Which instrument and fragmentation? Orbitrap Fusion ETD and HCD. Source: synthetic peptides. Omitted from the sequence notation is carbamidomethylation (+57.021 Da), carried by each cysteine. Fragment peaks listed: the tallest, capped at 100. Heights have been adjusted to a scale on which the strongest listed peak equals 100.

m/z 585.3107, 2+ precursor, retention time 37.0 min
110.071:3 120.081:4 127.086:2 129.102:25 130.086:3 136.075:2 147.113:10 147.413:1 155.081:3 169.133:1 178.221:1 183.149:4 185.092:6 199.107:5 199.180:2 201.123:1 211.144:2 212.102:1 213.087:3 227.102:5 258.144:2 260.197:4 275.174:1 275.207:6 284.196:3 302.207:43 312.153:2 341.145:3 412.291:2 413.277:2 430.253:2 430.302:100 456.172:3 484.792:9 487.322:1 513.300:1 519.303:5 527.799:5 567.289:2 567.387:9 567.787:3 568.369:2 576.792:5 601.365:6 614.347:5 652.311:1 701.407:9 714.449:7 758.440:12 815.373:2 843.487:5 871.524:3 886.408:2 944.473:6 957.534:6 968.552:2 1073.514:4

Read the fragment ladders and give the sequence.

Charge 2+ and m/z 585.3107 put the neutral mass of the precursor at 1168.607 Da.

Reading the y ions from the C-terminus, with water plus a proton (19.018) as the start:
y1 147.113: +128.095 = K
y2 260.197: +113.084 = L/I
y4 487.322: +227.125 = maybe A + R, or L/I + N, or Q + V; order not shown
y5 601.365: +114.043 = N
y6 714.449: +113.084 = L/I
y7 843.487: +129.038 = E
y8 957.534: +114.047 = N
Interval from the last y ion to the full peptide (MH+): 212.08 = maybe D + P; order not shown

From the N-terminus, the b series, with one proton (1.007) as its origin:
b2 213.087: +212.080 = maybe D + P; order not shown
b4 456.172: +243.085 = maybe D + Q, or E + N, or G + W; order not shown

Result: <gap 212.080>NELN<gap 227.125>LK, incomplete where a mass is shown. L stands for leucine or isoleucine, which have the same mass.

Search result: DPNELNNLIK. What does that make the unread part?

The gap of 212.080 is DP, calculated 212.080.
The gap of 227.125 is NL, calculated 227.127.
Total: 1168.609 Da calculated, 1168.607 Da from the precursor.

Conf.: very strong
Fragment assignments:
y1-H2O 129.102
y1 147.113
y6 714.449
y5 601.365
a2 185.092
y8 957.534
y9 2+ 527.799
y7 843.487
parent-NH3 2+ 576.792
y2 260.197
y1-NH3 130.086
b2 213.087
b4 456.172
y4 487.322